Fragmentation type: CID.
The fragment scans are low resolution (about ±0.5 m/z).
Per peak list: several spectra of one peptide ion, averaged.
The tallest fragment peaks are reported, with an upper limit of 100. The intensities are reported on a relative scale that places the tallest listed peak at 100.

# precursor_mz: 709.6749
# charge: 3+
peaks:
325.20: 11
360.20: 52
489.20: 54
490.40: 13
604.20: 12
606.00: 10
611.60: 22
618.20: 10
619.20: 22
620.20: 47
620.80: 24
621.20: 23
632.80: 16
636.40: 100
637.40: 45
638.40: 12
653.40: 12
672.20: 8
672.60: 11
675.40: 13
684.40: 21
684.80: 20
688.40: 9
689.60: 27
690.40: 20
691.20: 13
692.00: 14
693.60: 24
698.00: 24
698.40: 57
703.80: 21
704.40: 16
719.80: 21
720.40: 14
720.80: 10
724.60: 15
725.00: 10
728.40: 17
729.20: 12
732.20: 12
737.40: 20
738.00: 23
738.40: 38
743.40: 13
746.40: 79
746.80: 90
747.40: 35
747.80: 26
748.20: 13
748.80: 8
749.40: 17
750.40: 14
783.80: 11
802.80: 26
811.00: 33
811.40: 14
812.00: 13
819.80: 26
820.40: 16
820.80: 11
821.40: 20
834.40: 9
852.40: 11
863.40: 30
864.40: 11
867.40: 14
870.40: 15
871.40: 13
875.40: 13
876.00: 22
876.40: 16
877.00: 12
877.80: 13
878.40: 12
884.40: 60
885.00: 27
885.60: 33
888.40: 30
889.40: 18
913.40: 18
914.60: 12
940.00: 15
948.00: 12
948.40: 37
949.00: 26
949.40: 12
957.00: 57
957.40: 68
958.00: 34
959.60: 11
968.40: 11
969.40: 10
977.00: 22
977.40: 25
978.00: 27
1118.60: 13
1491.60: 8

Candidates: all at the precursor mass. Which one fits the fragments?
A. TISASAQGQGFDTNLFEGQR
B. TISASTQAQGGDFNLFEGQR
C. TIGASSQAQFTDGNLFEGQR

B, i.e. TISASTQAQGGDFNLFEGQR.

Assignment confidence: secure, 99%
Labelled peaks: 360.20 [y3 +GQR], 489.20 [y4 +E], 636.40 [y5 +F], 749.40 [y6 +L], 863.40 [y7 +N], 620.20 [y11 2+], 684.40 [y12 2+ +Q], 719.80 [y13 2+ +A], 783.80 [y14 2+ +Q], 834.40 [y15 2+ +T], 877.80 [y16 2+ +S], 957.40 [y18 2+ +SA], 888.40 [b9], 632.80 [b13 2+], 1491.60 [b15 +NL], 746.80 [b15 2+], 819.80 [b16 2+ +F], 884.40 [b17 2+ +E], 977.40 [b19 2+ +GQ], 870.40 [b9-H2O], 811.00 [b16-H2O 2+], 875.40 [b17-H2O 2+], 913.40 [y17 2+ or b18 2+], 703.80 [prec-H2O 3+], 490.40 [y4 isotope], 637.40 [y5 isotope], 864.40 [y7 isotope], 889.40 [b9 isotope]